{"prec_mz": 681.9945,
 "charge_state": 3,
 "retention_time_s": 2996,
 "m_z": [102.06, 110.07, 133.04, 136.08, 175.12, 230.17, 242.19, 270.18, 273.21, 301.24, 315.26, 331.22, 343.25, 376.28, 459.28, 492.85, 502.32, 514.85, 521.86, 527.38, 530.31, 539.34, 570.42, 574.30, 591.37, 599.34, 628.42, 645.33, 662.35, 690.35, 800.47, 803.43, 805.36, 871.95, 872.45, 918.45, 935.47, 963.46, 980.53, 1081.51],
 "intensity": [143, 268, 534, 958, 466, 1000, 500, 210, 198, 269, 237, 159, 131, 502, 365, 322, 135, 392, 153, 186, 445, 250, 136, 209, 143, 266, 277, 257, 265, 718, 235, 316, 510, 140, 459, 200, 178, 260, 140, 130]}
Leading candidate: [TMT6plex]-TQAC[Carbamidomethyl]LC[Carbamidomethyl]YIC[Carbamidomethyl]AGNVER
ID confidence: 99%
Alternatives: none in contention
Formula: C81[13C]4H139N24[15N]O27S3
Bonds covered: 11 of 14
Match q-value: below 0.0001
From protein: Protein transport protein Sec31A (Sec31a, Q3UPL0)
Position in protein: 685-699
Taxon: Mus musculus
Order taken from the database: G11-E14
Matched peaks: 175.12 [y1], 574.30 [y5], 645.33 [y6], 805.36 [y7], 918.45 [y8], 1081.51 [y9], 331.22 [b1], 459.28 [b2], 530.31 [b3], 690.35 [b4], 803.43 [b5], 963.46 [b6], 502.32 [a3], 662.35 [a4], 935.47 [a6], 102.06 [imm E], 133.04 [imm C(cam)], 136.08 [imm Y], 230.17 [whole tag]

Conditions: Species sampled: Mus musculus. Sample details: material: skeletal muscle. The protease used was trypsin. The spectra were recorded on Q Exactive HF.